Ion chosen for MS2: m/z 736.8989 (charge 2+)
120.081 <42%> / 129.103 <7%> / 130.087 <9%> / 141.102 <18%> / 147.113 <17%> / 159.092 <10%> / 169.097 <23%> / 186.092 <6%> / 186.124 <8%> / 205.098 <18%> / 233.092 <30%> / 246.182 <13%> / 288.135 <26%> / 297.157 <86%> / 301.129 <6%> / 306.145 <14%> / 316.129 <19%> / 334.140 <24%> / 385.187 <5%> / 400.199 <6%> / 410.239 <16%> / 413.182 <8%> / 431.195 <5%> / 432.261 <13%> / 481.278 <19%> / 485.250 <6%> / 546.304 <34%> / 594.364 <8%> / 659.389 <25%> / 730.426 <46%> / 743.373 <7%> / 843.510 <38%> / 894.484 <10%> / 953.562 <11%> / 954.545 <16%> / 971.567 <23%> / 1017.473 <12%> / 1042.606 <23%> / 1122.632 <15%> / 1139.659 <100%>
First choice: (fo)-GFTPAQLAINWVK
Confidence: 80%
Also possible: GFT(fo)PAQLAINWVK (10%)
Same sequence; the site is what is uncertain.
Protein: NADP-dependent oxidoreductase domain-containing protein (SMACR_00518, A0A8S9A5I5)
Organism: Sordaria macrospora
Precursor neutral mass: 1471.783 Da
Matched peaks (best match):
imm. F	120.081
y1-18	129.103
y1-17	130.087
int(PA-28)	141.102
y1	147.113
imm. W	159.092
int(PA)	169.097
a2	205.098
b2	233.092
y2	246.182
int(PAQ)	297.157
int(NW)	301.129
a3	306.145
b3-18	316.129
b3	334.140
int(NWV)	400.199
int(PAQL)	410.239
b4-18	413.182
b4	431.195
y3	432.261
int(PAQLA)	481.278
int(AINW)	485.250
y4	546.304
int(PAQLAI)	594.364
y5	659.389
y6	730.426
b7	743.373
y7	843.510
y8-17	954.545
y8	971.567
y9	1042.606
y10-17	1122.632
y10	1139.659

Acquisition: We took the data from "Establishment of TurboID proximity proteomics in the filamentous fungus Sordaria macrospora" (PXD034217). Sample origin: Sordaria macrospora. Experimental condition: material: mycelium; medium: Sordaria Westergaard's medium with 50 nM biotin and 40 mg/L arginine; time: 4 days growth; treatment: biotin boost 10 µM, 30 min; extract: biotin affinity purification (Strep-Tactin). Digestion protease: trypsin. Acquisition was done on Q Exactive HF. The software merged each recognised isotope cluster into one peak at charge 1.